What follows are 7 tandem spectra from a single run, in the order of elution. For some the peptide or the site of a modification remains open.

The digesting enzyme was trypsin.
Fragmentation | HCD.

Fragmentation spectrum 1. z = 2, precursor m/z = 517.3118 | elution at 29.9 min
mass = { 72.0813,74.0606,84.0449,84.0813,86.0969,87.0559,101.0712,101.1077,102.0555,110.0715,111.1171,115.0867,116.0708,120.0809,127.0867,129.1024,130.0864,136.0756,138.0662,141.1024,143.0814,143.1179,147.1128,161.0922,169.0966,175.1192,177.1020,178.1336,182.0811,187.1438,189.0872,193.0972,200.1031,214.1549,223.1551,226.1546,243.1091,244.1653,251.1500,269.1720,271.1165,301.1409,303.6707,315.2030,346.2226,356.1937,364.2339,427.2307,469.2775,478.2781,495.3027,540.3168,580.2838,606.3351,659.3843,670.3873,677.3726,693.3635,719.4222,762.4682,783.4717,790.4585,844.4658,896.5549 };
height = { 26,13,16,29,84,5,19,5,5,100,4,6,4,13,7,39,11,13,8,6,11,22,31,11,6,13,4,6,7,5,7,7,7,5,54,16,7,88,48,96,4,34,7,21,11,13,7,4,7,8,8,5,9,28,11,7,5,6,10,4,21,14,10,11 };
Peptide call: HLLNQIAPK
Chance of being right: 99%
Fragment annotation: 84.04 -> imm. Q-NH3, 84.08 -> imm. K-NH3, 86.10 -> imm. L/I, 87.06 -> imm. N, 101.07 -> imm. Q, 101.11 -> imm. K, 110.07 -> imm. H, 129.10 -> y1-H2O+, 130.09 -> y1-NH3+, 141.10 -> AP-CO internal, 147.11 -> y1+, 169.10 -> AP internal, 223.16 -> a2+, 226.15 -> y2-H2O+, 243.11 -> NQ internal, 244.17 -> y2+, 251.15 -> b2+, 303.67 -> b5++, 315.20 -> y3+, 346.22 -> b3-H2O+, 356.19 -> LNQ internal, 364.23 -> b3+, 427.23 -> NQIA internal, 469.28 -> LLNQ internal, 478.28 -> b4+, 606.34 -> b5+, 670.39 -> y6+, 719.42 -> b6+, 783.47 -> y7+, 790.46 -> b7+, 896.55 -> y8+

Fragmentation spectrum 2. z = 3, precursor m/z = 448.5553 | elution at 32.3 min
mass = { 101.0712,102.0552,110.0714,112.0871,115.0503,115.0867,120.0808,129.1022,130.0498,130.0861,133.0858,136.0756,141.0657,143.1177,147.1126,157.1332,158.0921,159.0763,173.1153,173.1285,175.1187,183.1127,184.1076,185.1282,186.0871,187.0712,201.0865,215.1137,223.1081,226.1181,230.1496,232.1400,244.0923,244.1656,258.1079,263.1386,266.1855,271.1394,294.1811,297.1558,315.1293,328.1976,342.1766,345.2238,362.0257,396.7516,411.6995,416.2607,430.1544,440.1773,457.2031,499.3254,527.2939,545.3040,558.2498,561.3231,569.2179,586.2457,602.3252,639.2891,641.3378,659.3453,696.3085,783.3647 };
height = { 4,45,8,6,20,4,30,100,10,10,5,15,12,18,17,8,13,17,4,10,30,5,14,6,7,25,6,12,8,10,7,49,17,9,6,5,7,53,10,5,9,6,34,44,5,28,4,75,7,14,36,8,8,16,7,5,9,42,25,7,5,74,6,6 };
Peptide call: (cam)-VNADEVGGEALGR
Chance of being right: 75%
Fragment annotation: 102.06 -> imm. E, 112.09 -> imm. R-NH3, 115.05 -> GG internal, 129.10 -> a1+, 157.13 -> AL-CO internal, 158.09 -> y1-NH3+, 159.08 -> AD-CO internal, 173.12 -> y3++, 175.12 -> y1+, 185.13 -> AL internal, 186.09 -> NA internal, 187.07 -> AD internal, 201.09 -> EA internal, 215.11 -> y2-NH3+, 232.14 -> y2+, 244.09 -> GGE internal, 258.11 -> GEA internal, 271.14 -> b2+, 315.13 -> GGEA internal, 328.20 -> y3-NH3+, 342.18 -> b3+, 345.22 -> y3+, 416.26 -> y4+, 430.15 -> NADE internal, 440.18 -> b4-NH3+, 457.20 -> b4+, 527.29 -> y5-H2O+, 545.30 -> y5+, 558.25 -> a5+, 569.22 -> b5-NH3+, 586.25 -> b5+, 602.33 -> y6+, 641.34 -> y7-H2O+, 659.35 -> y7+

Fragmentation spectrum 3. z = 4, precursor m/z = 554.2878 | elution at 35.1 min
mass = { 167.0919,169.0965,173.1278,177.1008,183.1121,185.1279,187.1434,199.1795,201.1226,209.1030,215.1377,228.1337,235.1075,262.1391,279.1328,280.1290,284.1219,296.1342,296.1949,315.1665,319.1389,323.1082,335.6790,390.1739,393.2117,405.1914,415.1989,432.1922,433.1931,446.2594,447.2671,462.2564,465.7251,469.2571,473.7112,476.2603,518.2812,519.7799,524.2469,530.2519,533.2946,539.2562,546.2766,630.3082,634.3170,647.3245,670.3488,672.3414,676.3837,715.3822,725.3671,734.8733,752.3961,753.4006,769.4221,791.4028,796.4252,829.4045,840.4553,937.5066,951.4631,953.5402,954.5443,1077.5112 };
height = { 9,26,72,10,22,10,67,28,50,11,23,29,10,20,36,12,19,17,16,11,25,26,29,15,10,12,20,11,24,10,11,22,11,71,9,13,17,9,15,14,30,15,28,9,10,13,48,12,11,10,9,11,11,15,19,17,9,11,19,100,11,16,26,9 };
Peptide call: VTLASHHPADFTPAVHASLDK
Chance of being right: 99%
Fragment annotation: 169.10 -> PA internal, 173.13 -> a2+, 183.11 -> b2-H2O+, 185.13 -> LA internal, 187.14 -> TL-CO internal, 201.12 -> b2+, 209.10 -> HA internal, 215.14 -> TL internal, 262.14 -> y2+, 284.12 -> PAD internal, 296.13 -> ASH internal, 296.19 -> b3-H2O+, 335.68 -> y6++, 433.19 -> ASHH internal, 462.26 -> y4+, 469.26 -> y9++, 476.26 -> PAVHA internal, 519.78 -> y10++, 533.29 -> y5+, 630.31 -> b12-H2O++, 634.32 -> y18+++, 670.35 -> y6+, 734.87 -> y14++, 752.40 -> y7-NH3+, 769.42 -> y7+, 840.46 -> y8+, 937.51 -> y9+

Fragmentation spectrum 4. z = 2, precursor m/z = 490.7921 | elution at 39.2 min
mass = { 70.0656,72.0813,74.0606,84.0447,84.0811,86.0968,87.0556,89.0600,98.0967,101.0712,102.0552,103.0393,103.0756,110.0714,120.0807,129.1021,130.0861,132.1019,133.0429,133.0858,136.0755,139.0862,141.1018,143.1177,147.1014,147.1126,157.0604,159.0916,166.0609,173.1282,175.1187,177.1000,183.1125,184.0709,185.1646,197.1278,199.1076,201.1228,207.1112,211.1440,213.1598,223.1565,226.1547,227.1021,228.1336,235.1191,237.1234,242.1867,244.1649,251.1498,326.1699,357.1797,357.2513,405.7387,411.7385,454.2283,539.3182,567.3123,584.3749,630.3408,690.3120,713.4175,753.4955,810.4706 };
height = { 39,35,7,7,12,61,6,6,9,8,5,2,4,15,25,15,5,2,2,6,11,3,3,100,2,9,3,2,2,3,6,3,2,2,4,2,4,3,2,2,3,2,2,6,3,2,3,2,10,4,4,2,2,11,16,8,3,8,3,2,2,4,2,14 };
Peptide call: (cam)-LPEVQLPK
Chance of being right: 75%
Fragment annotation: 70.07 -> imm. P, 72.08 -> imm. V, 84.04 -> imm. E-H2O, 84.08 -> imm. K-NH3, 86.10 -> imm. L/I, 101.07 -> imm. Q, 102.06 -> imm. E, 129.10 -> y1-H2O+, 130.09 -> y1-NH3+, 143.12 -> a1+, 147.11 -> y1+, 199.11 -> PE-CO internal, 211.14 -> LP internal, 226.15 -> y2-H2O+, 227.10 -> PE internal, 228.13 -> VQ internal, 244.16 -> y2+, 326.17 -> PEV internal, 357.25 -> y3+, 405.74 -> y7++, 454.23 -> PEVQ internal, 567.31 -> PEVQL internal, 584.37 -> y5+, 713.42 -> y6+, 810.47 -> y7+

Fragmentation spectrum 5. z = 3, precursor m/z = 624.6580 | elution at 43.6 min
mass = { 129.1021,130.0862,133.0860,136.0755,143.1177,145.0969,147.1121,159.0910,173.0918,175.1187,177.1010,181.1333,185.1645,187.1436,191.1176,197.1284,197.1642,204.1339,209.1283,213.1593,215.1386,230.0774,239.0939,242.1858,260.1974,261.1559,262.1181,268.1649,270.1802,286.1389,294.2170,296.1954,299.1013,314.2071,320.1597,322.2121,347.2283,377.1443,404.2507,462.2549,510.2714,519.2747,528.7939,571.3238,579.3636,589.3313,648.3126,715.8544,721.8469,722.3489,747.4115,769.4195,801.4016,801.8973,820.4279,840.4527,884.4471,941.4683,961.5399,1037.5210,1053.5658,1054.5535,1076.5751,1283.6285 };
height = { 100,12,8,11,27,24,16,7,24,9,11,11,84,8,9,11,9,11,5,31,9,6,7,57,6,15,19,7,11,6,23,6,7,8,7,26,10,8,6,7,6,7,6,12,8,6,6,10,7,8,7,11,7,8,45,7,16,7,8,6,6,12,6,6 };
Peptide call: (cam)-VITAFNDDLNHLDSLK
Chance of being right: 35%
Fragment annotation: 129.10 -> a1+, 130.09 -> y1-NH3+, 147.11 -> y1+, 242.19 -> a2+, 260.20 -> y2+, 270.18 -> b2+, 320.16 -> TAF internal, 347.23 -> y3+, 377.14 -> FND internal, 462.25 -> y4+, 519.27 -> y9-NH3++, 571.32 -> b5-H2O+, 589.33 -> b5+, 715.85 -> y12++, 801.90 -> y14++, 1037.52 -> y9-NH3+, 1054.55 -> y9+, 1283.63 -> y11+

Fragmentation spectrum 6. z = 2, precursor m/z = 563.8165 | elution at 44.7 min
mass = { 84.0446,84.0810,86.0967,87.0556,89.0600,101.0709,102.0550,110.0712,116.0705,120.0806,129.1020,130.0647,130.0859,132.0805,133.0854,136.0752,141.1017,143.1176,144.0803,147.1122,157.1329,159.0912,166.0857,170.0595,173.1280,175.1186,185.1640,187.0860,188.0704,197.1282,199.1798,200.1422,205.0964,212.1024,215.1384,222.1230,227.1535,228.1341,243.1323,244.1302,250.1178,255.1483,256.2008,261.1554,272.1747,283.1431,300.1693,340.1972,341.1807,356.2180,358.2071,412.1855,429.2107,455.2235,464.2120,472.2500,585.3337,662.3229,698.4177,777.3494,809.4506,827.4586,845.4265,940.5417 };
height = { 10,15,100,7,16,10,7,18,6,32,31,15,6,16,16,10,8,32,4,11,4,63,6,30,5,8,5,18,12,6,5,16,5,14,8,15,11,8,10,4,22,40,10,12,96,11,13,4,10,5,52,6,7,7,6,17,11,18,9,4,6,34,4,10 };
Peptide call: WIEILNPNK
Chance of being right: 99%
Fragment annotation: 84.04 -> imm. E-H2O, 84.08 -> imm. K-NH3, 86.10 -> imm. L/I, 87.06 -> imm. N, 102.06 -> imm. E, 129.10 -> y1-H2O+, 130.09 -> y1-NH3+, 147.11 -> y1+, 159.09 -> imm. W, 212.10 -> NP internal, 215.14 -> IE-CO internal, 228.13 -> LN internal, 243.13 -> IE internal, 244.13 -> y2-NH3+, 261.16 -> y2+, 272.17 -> a2+, 300.17 -> b2+, 340.20 -> y3-H2O+, 341.18 -> y3-NH3+, 356.22 -> IEI internal, 358.21 -> y3+, 429.21 -> b3+, 455.22 -> y4-NH3+, 472.25 -> y4+, 585.33 -> y5+, 698.42 -> y6+, 809.45 -> y7-H2O+, 827.46 -> y7+, 940.54 -> y8+

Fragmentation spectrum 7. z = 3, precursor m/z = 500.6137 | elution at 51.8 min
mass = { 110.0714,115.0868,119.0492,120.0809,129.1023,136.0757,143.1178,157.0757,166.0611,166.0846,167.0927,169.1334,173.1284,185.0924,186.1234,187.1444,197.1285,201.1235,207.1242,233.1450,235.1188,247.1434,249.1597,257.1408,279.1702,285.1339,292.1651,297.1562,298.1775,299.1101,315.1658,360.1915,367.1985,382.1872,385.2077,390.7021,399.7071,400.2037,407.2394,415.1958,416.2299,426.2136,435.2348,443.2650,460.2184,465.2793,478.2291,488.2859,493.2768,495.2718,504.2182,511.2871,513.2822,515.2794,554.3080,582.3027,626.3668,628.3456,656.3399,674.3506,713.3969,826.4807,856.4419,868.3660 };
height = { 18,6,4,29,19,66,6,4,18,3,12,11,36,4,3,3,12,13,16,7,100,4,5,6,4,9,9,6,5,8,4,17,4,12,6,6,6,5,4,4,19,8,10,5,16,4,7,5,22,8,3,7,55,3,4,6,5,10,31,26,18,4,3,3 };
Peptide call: EGKPVYISLPHFL
Chance of being right: 99%
Fragment annotation: 110.07 -> imm. H, 120.08 -> imm. F, 136.08 -> imm. Y, 169.13 -> PV-CO internal, 173.13 -> IS-CO internal, 186.12 -> GK internal, 197.13 -> PV internal, 201.12 -> IS internal, 207.12 -> PH-CO internal, 235.12 -> PH internal, 247.14 -> b5-H2O++, 257.14 -> HF-CO internal, 279.17 -> y2+, 285.13 -> HF internal, 297.16 -> b3-H2O+, 298.18 -> SLP internal, 315.17 -> b3+, 360.19 -> PVY internal, 382.19 -> PHF internal, 416.23 -> y3+, 435.23 -> SLPH internal, 488.29 -> KPVY internal, 493.28 -> b5-H2O+, 495.27 -> y8++, 511.29 -> b5+, 513.28 -> y4+, 626.37 -> y5+, 656.34 -> b6-H2O+, 674.35 -> b6+, 713.40 -> y6+, 826.48 -> y7+